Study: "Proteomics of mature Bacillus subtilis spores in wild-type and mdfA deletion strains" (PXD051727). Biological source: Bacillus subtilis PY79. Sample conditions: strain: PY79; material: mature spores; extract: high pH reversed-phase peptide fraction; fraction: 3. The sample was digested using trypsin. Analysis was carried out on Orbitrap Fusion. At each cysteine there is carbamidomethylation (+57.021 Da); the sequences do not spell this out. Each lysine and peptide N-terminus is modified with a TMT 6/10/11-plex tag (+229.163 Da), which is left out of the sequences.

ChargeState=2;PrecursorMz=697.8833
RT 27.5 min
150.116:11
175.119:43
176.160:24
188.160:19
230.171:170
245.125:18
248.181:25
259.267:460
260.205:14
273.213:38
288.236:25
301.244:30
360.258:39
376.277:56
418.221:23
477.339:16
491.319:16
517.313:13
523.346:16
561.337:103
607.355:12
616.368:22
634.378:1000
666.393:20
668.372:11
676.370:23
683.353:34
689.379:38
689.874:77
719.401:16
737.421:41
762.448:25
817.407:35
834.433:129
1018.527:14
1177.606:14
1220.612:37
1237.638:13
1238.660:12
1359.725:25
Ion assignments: 175.119 (y1); 561.337 (y5); 676.370 (y6); 1018.527 (y9); 719.401 (b4); 834.433 (b5); 245.125 (y2-NH3); 817.407 (b5-NH3); 689.379 (parent-NH3²⁺); 230.171 (tag ion)
Peptide candidates:
- FRGEN[Deamidated]TVVSR - likely, 75%
- other - unlikely, 25%
Precursor neutral mass: 1393.752 Da